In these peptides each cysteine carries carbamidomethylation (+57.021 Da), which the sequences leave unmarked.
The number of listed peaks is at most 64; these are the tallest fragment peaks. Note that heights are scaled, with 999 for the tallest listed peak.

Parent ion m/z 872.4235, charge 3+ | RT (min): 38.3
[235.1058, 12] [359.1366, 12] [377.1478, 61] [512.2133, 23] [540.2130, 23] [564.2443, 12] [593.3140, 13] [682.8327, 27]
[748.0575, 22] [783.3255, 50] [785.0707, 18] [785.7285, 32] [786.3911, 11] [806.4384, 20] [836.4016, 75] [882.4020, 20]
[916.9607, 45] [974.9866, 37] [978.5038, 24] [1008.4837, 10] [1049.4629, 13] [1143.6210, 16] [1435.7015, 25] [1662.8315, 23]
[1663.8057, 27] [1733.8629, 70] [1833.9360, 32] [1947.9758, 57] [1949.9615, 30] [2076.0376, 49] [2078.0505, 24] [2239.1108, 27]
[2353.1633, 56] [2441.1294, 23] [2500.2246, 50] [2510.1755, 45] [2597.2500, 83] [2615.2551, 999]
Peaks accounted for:
- y4, 593.3140
- y6, 836.4016
- y12++, 682.8327
- y13, 1435.7015
- y15, 1662.8315
- y16, 1733.8629
- y17++, 916.9607
- y18, 1947.9758
- y19, 2076.0376
- y20, 2239.1108
- y21, 2353.1633
- y22, 2500.2246
- b3, 377.1478
- b4, 540.2130
- b6, 783.3255
- b7, 882.4020
- b22, 2441.1294
- b3-H2O, 359.1366
- b9-H2O, 1049.4629
- a2, 235.1058
- a4, 512.2133
- parent, 2615.2551
Interpretation: DFNYKDVANIAGTGVVDQDFRDR
Estimated probability: 0.99
Could also be: -
Modifications: none
Molecular formula: C113H171N33O39
Mass error: +2.9 ppm
Explained intensity: 80%
Bond coverage: 13 of 22
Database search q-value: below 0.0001
Organism: Caulobacter vibrioides
Measured neutral mass: 2614.249 Da
Order taken from the database: N9-I10, G12-D17, Q18-D19, F20-D22

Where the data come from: Sample origin: Caulobacter vibrioides NA1000. Sample details: strain: NA1000; material: whole cells. Peptides were generated by digestion with trypsin. Acquired on timsTOF Pro.